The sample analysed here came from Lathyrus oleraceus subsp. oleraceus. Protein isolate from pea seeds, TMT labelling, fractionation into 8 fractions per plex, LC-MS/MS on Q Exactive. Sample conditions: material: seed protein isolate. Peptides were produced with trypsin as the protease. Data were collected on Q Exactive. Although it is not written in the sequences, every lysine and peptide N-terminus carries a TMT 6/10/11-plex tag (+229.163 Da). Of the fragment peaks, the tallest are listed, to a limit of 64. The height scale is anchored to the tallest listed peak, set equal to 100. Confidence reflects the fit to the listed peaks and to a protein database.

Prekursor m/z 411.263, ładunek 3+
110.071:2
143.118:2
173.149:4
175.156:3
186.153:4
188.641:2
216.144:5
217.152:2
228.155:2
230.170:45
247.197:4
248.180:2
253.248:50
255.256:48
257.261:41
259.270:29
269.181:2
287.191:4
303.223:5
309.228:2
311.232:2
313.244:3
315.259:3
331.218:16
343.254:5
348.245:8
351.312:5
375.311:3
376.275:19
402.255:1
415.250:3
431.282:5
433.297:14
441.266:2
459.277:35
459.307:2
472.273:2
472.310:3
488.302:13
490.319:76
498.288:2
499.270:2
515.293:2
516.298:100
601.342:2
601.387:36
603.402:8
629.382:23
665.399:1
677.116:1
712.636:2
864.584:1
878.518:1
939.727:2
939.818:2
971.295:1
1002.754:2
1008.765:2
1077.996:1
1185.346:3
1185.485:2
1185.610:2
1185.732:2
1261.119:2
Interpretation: TQGLIGGK, 99%
Modifications: only the fixed ones | Elemental formula: C49[13C]8H100N12[15N]2O15 | Theoretical neutral mass: 1230.7702 Da | Share of listed intensity explained: 60% | Cleavages seen: 7 of 7 | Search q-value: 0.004 | Protein match: Succinate-semialdehyde dehydrogenase (KIW84_010327, A0A9D4YJN2) | Position in protein: 100-107 | Measured neutral mass: 1230.767 Da | Order not shown by the fragments: none
Fragment annotation: 188.641 y1++, 217.152 y2++, 230.170 whole tag, 303.223 a1+, 331.218 b1+, 376.275 y1+, 431.282 a2+, 433.297 y2+, 441.266 b2-H2O+, 459.277 b2+, 472.310 y3-H2O+, 488.302 a3+, 490.319 y3+, 498.288 b3-H2O+, 499.270 b3-NH3+, 516.298 b3+, 601.387 a4+, 603.402 y4+, 629.382 b4+